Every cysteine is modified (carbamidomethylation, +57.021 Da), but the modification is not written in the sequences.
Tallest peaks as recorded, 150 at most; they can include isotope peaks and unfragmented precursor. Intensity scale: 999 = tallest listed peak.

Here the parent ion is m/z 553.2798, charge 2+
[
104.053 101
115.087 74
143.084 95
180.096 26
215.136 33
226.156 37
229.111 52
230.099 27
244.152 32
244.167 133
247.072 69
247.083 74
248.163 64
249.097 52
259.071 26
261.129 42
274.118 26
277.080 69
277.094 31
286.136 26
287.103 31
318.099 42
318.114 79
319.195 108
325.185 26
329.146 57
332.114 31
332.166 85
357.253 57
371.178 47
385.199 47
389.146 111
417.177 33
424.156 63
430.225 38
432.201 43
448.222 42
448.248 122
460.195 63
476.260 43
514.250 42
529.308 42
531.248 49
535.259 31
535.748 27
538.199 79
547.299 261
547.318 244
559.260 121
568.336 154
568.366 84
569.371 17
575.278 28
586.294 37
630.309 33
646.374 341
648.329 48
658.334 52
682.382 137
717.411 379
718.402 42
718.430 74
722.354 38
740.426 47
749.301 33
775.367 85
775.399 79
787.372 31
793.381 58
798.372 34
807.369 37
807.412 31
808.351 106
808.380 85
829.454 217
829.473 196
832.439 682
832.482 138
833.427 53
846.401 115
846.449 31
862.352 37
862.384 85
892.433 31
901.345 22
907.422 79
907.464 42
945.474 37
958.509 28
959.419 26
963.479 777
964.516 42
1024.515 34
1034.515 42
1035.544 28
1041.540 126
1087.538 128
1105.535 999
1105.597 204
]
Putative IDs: {"AAMDAVVEATK": "99%"}
Mods: none; Chemical formula: C46H80N12O17S; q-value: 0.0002; Precursor neutral mass: 1104.545 Da; Order not shown by the fragments: T10-K11
Assigned peaks: 248.163 [y2 +TK]; 319.195 [y3 +A]; 448.248 [y4 +E]; 547.318 [y5 +V]; 646.374 [y6 +V]; 717.411 [y7 +A]; 832.439 [y8 +D]; 963.479 [y9 +M]; 1034.515 [y10 +A]; 143.084 [b2 +AA]; 274.118 [b3 +M]; 389.146 [b4 +D]; 559.260 [b6 +AV]; 658.334 [b7 +V]; 787.372 [b8 +E]; 430.225 [y4-H2O]; 529.308 [y5-H2O]; 945.474 [y9-H2O]; 115.087 [a2]; 318.114 [internal-AMD]; 417.177 [internal-MDAV]; 104.053 [imm(M)]

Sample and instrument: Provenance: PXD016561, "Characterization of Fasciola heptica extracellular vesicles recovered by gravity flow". Taxon: Fasciola hepatica. Conditions of this sample: material: extracellular vesicles from excretory-secretory products; time: adult stage, 5 h culture; extract: gravity flow dialysis isolation. The peptides result from digestion with trypsin.